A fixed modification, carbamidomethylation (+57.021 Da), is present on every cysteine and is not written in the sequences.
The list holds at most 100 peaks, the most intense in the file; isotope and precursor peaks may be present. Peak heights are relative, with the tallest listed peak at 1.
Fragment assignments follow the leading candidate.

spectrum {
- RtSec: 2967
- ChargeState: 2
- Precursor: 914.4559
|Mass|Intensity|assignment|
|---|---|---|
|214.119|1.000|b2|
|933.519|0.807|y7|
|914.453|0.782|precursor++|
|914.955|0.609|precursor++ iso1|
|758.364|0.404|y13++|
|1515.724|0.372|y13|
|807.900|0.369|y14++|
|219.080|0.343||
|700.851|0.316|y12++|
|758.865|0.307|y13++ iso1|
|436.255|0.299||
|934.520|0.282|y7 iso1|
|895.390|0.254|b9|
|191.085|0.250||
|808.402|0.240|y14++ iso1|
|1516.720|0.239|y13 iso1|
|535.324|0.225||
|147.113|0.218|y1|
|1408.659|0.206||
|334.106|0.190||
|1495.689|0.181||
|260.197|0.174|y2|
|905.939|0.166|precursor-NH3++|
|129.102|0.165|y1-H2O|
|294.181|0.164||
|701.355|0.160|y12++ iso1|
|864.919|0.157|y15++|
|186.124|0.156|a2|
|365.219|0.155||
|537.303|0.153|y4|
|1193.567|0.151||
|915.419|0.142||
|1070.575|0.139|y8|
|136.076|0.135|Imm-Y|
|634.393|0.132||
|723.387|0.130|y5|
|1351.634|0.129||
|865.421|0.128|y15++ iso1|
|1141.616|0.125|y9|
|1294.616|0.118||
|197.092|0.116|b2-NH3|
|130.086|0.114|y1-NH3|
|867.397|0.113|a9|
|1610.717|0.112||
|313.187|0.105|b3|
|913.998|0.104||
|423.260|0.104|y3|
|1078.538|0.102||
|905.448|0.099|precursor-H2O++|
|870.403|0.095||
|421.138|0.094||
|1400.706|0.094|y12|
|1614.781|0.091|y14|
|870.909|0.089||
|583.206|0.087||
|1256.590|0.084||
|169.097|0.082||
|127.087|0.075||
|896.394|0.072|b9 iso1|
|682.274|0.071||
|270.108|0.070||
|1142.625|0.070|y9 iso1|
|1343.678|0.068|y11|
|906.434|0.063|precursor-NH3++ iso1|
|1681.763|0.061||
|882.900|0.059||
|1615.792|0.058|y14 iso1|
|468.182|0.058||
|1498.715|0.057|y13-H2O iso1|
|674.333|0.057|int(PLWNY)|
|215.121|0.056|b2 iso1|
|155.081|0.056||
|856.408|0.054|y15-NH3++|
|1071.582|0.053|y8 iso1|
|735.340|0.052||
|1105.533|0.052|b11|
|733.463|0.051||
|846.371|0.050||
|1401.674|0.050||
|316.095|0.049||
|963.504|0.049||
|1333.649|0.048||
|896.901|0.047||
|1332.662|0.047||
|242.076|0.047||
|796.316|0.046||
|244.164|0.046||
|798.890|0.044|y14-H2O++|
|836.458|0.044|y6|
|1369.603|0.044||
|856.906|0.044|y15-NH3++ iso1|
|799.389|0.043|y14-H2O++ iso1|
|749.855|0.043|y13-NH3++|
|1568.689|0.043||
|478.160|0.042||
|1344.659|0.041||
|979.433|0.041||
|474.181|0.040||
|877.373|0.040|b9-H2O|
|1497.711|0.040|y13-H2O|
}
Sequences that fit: {"VNVN(+0.98)GSDAHPLWNYLK": "almost certain, 98%"}
Modifications: deamidation on N4; Elemental formula: C83H122N22O25; Error: +1.1 ppm; Explained intensity: 67%; Protein match: Glutathione peroxidase (PSYICH_LOCUS2351, A0A9P0CJH2); Position in protein: 135-150; Observed mass: 1826.897 Da; Stretches of unproven order: S6-D7

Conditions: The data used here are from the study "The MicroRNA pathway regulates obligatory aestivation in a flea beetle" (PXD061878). Sample species: Psylliodes chrysocephalus. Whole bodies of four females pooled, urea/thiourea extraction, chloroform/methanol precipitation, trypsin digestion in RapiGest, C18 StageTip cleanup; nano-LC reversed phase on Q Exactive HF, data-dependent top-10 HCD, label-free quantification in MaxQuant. The sample: material: whole body, adult females (pool of 4). Digestion was done with trypsin. Which fragmentation method? HCD.